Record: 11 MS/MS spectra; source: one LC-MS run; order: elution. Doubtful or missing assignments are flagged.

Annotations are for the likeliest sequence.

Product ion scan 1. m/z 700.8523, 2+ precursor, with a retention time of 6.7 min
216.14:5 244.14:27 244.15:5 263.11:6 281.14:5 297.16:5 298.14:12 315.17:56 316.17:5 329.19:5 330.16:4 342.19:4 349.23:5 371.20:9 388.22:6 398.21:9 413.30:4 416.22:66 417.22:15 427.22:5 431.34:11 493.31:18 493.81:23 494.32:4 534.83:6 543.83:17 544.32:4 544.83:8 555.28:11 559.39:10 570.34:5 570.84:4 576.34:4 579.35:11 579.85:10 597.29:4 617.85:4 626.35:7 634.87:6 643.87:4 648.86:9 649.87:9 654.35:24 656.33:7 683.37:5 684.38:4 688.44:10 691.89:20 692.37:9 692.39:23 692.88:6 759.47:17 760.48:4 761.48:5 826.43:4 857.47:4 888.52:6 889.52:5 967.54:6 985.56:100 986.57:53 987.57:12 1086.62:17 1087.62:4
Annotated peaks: 216.14 a2 | 244.14 b2 | 297.16 b3-H2O | 298.14 b3-NH3 | 315.17 b3 | 388.22 a4 | 398.21 b4-H2O | 413.30 y3-H2O | 416.22 b4 | 417.22 b4 isotope | 431.34 y3 | 493.31 y8++ | 543.83 y9++ | 559.39 y4 | 579.35 y10++ | 643.87 y11++ | 688.44 y5 | 691.89 prec-H2O++ | 759.47 y6 | 760.48 y6 isotope | 888.52 y7 | 967.54 y8-H2O | 985.56 y8 | 986.57 y8 isotope | 1086.62 y9 | 1087.62 y9 isotope
Best hit: NEATPEAEQVK(cam)K - 0.70

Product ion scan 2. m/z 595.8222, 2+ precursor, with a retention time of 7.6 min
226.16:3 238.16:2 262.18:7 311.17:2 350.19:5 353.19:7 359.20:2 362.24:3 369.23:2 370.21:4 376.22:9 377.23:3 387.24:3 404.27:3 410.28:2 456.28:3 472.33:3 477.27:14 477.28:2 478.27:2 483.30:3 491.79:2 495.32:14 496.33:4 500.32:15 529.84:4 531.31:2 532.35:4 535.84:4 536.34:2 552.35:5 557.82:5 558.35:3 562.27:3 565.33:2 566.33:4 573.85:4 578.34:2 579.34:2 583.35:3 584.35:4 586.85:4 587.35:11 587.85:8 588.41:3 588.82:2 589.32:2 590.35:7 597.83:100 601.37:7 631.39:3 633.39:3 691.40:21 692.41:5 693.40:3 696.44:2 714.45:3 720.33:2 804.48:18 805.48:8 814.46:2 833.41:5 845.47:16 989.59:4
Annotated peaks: 262.18 y2 | 369.23 b3-H2O | 370.21 b3-NH3 | 376.22 y3 | 377.23 y3 isotope | 387.24 b3 | 472.33 a4 | 477.27 y4 | 483.30 b4-NH3 | 495.32 y8++ | 500.32 b4 | 552.35 y9++ | 583.35 b5-H2O | 584.35 b5-NH3 | 590.35 y5 | 601.37 b5 | 691.40 y6 | 692.41 y6 isotope | 696.44 b6-H2O | 714.45 b6 | 804.48 y7 | 805.48 y7 isotope | 989.59 y8
Best hit: SNK(cam)ITITNDK - 0.90

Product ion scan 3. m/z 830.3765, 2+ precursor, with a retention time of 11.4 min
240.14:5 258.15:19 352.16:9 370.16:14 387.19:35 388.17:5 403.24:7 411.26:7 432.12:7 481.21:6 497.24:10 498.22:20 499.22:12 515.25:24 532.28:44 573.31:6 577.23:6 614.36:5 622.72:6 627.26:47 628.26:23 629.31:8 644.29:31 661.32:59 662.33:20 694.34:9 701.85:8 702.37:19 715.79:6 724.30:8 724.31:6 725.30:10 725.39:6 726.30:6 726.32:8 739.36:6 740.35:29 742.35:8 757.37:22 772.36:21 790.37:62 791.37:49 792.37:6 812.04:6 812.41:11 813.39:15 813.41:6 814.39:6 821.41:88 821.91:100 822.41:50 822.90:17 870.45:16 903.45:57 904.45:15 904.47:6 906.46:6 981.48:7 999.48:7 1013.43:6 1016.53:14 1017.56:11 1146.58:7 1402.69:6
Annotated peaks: 240.14 b2-H2O | 258.15 b2 | 370.16 b3-NH3 | 387.19 b3 | 388.17 b3 isotope | 403.24 y3 | 497.24 b4-H2O | 498.22 b4-NH3 | 515.25 b4 | 532.28 y4 | 573.31 y9++ | 627.26 b5-NH3 | 628.26 b5-NH3 isotope | 644.29 b5 | 661.32 y5 | 662.33 y5 isotope | 701.85 y11++ | 739.36 b6-H2O | 740.35 b6-NH3 | 757.37 b6 | 772.36 y6-H2O | 790.37 y6 | 821.41 prec-H2O++ | 870.45 b7 | 903.45 y7 | 904.45 y7 isotope | 981.48 b8-H2O | 1016.53 y8 | 1017.56 y8 isotope | 1402.69 y11
Best hit: QEEQELLEEENNR - 0.99

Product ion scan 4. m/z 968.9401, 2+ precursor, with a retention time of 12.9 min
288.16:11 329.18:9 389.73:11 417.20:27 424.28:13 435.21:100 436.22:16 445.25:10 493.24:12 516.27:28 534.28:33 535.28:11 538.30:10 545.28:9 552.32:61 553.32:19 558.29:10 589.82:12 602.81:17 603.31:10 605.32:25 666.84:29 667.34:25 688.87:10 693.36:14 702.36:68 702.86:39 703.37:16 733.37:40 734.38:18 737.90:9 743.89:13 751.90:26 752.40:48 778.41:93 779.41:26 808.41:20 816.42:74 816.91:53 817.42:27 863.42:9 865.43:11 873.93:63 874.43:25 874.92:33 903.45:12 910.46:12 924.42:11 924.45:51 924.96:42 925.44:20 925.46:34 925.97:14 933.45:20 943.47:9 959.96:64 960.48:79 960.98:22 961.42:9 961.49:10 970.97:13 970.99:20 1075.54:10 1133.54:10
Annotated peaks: 288.16 y3-H2O | 417.20 y4-H2O | 435.21 y4 | 436.22 y4 isotope | 516.27 y5-H2O | 534.28 y5 | 535.28 y5 isotope | 552.32 b5 | 553.32 b5 isotope | 605.32 y6 | 702.36 b13++ | 733.37 y7 | 734.38 y7 isotope | 778.41 b7 | 779.41 b7 isotope | 816.42 b15++ | 873.93 b16++ or y16-H2O++ | 924.45 b17++ | 933.45 y9 | 959.96 prec-H2O++ | 1075.54 b10
Best hit: TAIHEPEPEAEQAVEDTA - 0.99

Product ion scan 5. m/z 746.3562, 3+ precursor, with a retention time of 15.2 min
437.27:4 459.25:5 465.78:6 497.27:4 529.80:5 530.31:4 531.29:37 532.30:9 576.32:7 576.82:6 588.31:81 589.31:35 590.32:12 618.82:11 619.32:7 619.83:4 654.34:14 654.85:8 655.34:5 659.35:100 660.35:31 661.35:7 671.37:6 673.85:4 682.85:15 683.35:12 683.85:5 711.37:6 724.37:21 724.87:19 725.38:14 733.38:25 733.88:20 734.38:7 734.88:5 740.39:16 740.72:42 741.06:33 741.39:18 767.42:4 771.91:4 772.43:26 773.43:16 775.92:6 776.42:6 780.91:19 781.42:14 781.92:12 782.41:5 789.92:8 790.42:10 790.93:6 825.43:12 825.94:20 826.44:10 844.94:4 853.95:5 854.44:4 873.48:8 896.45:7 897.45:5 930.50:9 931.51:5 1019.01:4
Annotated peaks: 459.25 b4 | 529.80 y12++ | 531.29 y5 | 532.30 y5 isotope | 588.31 y6 | 589.31 y6 isotope | 618.82 b12++ | 654.34 b13++ | 659.35 y7 | 660.35 y7 isotope | 671.37 y14++ | 682.85 b14++ | 724.37 b15-H2O++ or a7 | 733.38 b15++ | 740.72 prec-H2O+++ | 771.91 y17++ | 772.43 y8 | 773.43 y8 isotope | 780.91 b16-H2O++ | 789.92 b16++ | 825.43 b17++ | 853.95 b18++ | 873.48 y9 | 896.45 b9 | 897.45 b9 isotope | 930.50 y10 | 931.51 y10 isotope | 1019.01 y21++
Best hit: SIEEVHGGSPWGAGTLAGPDGSR - 0.99

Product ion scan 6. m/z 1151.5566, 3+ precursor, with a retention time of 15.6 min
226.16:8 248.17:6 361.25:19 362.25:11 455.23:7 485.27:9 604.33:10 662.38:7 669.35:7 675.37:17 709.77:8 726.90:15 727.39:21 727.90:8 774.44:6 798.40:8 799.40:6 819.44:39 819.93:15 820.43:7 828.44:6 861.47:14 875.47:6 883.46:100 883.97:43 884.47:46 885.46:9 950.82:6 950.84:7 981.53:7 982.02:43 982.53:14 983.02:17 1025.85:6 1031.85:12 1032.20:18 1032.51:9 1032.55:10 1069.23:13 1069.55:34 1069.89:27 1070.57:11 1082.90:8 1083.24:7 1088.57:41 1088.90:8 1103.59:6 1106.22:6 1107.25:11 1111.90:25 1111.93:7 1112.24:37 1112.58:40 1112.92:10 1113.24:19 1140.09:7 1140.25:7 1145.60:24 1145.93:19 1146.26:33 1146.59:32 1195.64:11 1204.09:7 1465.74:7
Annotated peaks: 248.17 y3 | 361.25 y4 | 455.23 b4 | 604.33 y6 | 662.38 b11++ | 669.35 b6 | 675.37 y7 | 726.90 b12++ | 774.44 y8 | 798.40 b7 | 819.44 b14++ | 861.47 y9 | 883.46 b15++ | 981.53 b17++ | 1032.20 b18++ | 1145.60 prec-H2O+++ | 1195.64 b10 | 1204.09 b21++
Best hit: NDPQTIEQLRQEGQQPVTSQEGQSVADQIGAT - 0.99

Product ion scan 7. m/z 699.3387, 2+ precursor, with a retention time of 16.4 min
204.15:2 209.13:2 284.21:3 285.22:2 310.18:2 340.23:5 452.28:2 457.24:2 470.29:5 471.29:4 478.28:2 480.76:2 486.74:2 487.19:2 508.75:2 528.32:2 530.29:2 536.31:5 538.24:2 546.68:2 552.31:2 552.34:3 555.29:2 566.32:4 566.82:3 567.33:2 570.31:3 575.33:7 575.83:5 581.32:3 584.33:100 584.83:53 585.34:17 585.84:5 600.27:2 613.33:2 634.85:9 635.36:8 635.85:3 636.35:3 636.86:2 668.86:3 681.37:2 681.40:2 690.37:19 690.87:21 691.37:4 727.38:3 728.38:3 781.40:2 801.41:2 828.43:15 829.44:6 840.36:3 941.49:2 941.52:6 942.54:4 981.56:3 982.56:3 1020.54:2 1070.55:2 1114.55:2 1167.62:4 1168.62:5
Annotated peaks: 284.21 y2 | 310.18 b3-H2O | 457.24 b4 | 470.29 y3 | 552.34 b5-H2O | 570.31 b5 | 581.32 y4-NH3 | 584.33 y9++ | 634.85 y10++ | 690.37 prec-H2O++ | 727.38 y5 | 828.43 y6 | 829.44 y6 isotope | 941.52 y7 | 942.54 y7 isotope | 1114.55 b9 | 1167.62 y9
Best hit: ETPELTEQWHK - 0.99

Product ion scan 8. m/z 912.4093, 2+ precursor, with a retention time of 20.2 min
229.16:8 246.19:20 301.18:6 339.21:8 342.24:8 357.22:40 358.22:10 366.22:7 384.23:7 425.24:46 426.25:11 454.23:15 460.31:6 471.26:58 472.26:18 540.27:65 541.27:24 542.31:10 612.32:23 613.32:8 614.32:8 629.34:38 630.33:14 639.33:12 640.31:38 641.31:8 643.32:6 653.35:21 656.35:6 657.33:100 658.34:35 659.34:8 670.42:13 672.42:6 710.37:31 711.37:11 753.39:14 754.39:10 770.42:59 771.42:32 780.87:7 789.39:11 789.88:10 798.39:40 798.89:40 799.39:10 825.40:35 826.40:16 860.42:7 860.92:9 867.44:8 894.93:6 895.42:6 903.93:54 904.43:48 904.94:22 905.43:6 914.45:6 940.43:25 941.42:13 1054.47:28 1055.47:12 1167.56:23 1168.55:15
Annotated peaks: 229.16 b2 | 339.21 b3-H2O | 357.22 b3 | 358.22 b3 isotope | 425.24 y3 | 426.25 y3 isotope | 454.23 b4-NH3 | 471.26 b4 | 472.26 b4 isotope | 540.27 y4 | 541.27 y4 isotope | 629.34 a5 | 639.33 b5-H2O | 640.31 b5-NH3 | 641.31 b5-NH3 isotope | 653.35 y5 | 657.33 b5 | 658.34 b5 isotope | 710.37 y6 | 711.37 y6 isotope | 753.39 b6-NH3 | 770.42 b6 | 771.42 b6 isotope | 789.39 y13-H2O++ | 798.39 y13++ | 825.40 y7 | 826.40 y7 isotope | 867.44 b7-NH3 | 940.43 y8 | 941.42 y8 isotope | 1054.47 y9 | 1055.47 y9 isotope | 1167.56 y10 | 1168.55 y10 isotope
Best hit: DLQNWLNDN(deam)GIDYDK - 0.98

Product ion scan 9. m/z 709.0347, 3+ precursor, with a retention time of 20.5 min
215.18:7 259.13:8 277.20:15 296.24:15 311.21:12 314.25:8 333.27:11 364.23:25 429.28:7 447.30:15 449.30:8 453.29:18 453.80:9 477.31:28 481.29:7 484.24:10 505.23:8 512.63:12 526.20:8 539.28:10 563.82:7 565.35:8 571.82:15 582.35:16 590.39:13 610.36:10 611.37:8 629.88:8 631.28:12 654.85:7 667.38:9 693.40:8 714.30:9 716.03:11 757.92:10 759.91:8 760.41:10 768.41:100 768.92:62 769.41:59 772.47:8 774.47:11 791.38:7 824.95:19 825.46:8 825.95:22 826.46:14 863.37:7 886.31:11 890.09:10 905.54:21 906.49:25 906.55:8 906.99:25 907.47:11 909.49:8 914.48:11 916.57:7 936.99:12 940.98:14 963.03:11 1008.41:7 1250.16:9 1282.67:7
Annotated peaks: 296.24 b3-H2O | 314.25 b3 | 429.28 y4-H2O | 447.30 y4 | 449.30 a4 | 453.29 y8++ | 477.31 b4 | 590.39 b5 | 610.36 y5 | 768.41 y14++ | 774.47 b7 | 791.38 y7-NH3 | 824.95 y15++ | 905.54 y8 | 906.49 y16++ | 963.03 y17++
Best hit: LSIYLPSAMDEPVVYN(deam)GKK - 0.80

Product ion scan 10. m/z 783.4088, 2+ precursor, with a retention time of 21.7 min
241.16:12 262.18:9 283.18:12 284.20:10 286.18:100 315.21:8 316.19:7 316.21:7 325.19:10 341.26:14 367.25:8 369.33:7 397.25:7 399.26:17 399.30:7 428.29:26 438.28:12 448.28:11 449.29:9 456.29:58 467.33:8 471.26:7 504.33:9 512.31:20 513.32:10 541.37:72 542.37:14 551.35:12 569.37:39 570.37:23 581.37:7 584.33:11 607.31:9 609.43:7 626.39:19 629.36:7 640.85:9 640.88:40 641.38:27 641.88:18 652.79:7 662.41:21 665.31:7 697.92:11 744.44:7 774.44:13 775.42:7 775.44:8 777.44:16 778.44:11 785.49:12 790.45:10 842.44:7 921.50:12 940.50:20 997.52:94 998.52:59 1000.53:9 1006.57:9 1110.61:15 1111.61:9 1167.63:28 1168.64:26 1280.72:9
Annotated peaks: 262.18 y2 | 286.18 b3 | 399.26 b4 | 428.29 a5 | 438.28 b5-H2O | 448.28 y4 | 456.29 b5 | 541.37 a6 | 551.35 b6-H2O | 569.37 b6 | 584.33 y11++ | 609.43 b7-NH3 | 626.39 b7 | 640.88 y12++ | 662.41 y6 | 774.44 prec-H2O++ | 777.44 y7 | 940.50 y8 | 997.52 y9 | 998.52 y9 isotope | 1110.61 y10 | 1111.61 y10 isotope | 1167.63 y11 | 1168.64 y11 isotope | 1280.72 y12
Best hit: DGILGLGYDTISVDK - 0.99

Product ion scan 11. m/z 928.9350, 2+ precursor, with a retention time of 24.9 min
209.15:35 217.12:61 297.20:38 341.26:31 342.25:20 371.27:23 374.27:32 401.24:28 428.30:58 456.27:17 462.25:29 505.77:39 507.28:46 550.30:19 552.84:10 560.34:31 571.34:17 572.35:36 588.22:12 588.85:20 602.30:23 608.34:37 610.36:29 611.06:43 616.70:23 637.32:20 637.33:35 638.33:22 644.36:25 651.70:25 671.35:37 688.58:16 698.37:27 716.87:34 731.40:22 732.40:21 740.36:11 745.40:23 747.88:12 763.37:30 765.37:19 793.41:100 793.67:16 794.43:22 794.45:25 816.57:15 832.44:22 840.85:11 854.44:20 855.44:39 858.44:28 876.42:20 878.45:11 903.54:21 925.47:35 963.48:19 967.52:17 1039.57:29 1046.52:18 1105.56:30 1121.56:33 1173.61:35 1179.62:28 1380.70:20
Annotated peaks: 374.27 b3 | 462.25 y4-NH3 | 550.30 y5 | 637.33 y6 | 745.40 b6-H2O | 763.37 b6 | 793.41 y8 | 858.44 b7-H2O | 876.42 b7 | 963.48 b8 | 1046.52 b9-H2O | 1121.56 b10
Best hit: IYPEEMISTGVSAIDTM - 0.90

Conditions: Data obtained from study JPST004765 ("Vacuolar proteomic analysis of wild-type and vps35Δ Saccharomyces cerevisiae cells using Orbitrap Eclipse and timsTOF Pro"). Organism of origin: Saccharomyces cerevisiae. Sample details: strain: BY4741; material: isolated vacuoles; genotype: vps35 deletion; time: stationary phase. Proteins were subjected to digestion with trypsin. Fragment tolerance: 0.5 m/z.